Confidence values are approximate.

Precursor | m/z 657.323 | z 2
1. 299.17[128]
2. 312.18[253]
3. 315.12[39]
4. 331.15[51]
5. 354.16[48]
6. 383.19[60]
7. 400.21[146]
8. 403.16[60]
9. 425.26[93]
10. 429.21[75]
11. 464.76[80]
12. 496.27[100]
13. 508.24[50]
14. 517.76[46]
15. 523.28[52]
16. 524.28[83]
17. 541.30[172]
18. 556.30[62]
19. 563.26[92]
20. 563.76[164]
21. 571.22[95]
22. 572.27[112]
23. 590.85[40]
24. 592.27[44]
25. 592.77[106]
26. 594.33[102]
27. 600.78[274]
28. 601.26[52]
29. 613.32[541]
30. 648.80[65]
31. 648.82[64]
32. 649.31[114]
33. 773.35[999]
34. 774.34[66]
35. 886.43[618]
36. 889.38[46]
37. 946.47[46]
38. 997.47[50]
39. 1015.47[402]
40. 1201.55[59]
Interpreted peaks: 312.18 = y2 +HR; 425.26 = y3 +L; 556.30 = y4 +M; 613.32 = y5 +G; 773.35 = y6 +C(cam); 886.43 = y7 +L; 1015.47 = y8 +E; 508.24 = y8^2+; 572.27 = y9^2+ +Q; 600.78 = y10^2+ +G; 299.17 = b3 +LGQ; 541.30 = b5 +EL; 889.38 = b8 +C(cam)GM; 997.47 = y8-18; 563.26 = y9-18^2+; 563.76 = y9-17^2+; 592.27 = y10-17^2+; 523.28 = b5-18; 648.82 = parent-17^2+; 403.16 = internal ELC(cam)
Leading candidate: LGQELC(cam)GMLHR
Conf.: very strong
Alternative assignments: none in contention
Mods: carbamidomethylation on C6; Matched intensity: 74%; Source protein: Protein flightless-1 homolog (FLII, Q13045); Taxon: Homo sapiens; Precursor neutral mass: 1312.631 Da

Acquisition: Derived from Homo sapiens. Recorded for this sample: strain: NCI-H295R; treatment: control IgG pull-down; extract: immunoprecipitation. The proteins were cleaved with trypsin. Acquisition was done on Bruker Daltonics timsTOF series.